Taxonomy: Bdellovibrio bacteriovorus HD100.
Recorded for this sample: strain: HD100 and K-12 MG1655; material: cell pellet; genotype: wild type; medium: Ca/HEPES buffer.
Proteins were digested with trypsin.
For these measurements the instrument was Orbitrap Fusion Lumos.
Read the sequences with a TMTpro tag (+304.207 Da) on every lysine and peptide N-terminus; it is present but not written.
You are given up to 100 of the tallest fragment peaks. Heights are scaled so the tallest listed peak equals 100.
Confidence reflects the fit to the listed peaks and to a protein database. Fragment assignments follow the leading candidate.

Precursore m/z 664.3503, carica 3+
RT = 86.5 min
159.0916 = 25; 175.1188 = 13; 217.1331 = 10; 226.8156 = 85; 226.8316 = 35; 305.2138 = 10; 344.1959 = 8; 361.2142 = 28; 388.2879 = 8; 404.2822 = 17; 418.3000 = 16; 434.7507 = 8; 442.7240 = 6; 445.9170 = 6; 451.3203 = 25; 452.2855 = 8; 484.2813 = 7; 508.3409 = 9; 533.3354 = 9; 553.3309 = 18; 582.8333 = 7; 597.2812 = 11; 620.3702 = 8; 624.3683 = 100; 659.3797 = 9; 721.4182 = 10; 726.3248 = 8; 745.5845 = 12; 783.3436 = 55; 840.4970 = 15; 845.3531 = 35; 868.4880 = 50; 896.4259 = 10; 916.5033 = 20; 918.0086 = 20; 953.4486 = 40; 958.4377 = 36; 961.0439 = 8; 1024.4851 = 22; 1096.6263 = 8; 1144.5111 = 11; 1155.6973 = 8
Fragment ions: 175.12 -> y1, 305.21 -> intact tag, 344.20 -> int. PFV, 553.33 -> b2, 597.28 -> y4, 624.37 -> b3, 721.42 -> b4, 726.32 -> y5, 783.34 -> y6, 840.50 -> a5, 868.49 -> b5, 896.43 -> y7, 953.45 -> y8, 1024.49 -> y9
Top hit: TFAPFVAGIGEMQYR (99%)
Modifications: only the fixed ones; Molecular formula: C86[13C]7H140N20[15N]2O24S; Calculated monoisotopic mass: 1990.0307 Da; Precursor error: -0.8 ppm; Matched intensity: 43%; Source protein: DedA protein (dedA, Q6MRJ9); Organism: Bdellovibrio bacteriovorus; Residues whose order the peaks leave open: T1-F2, M12-Y14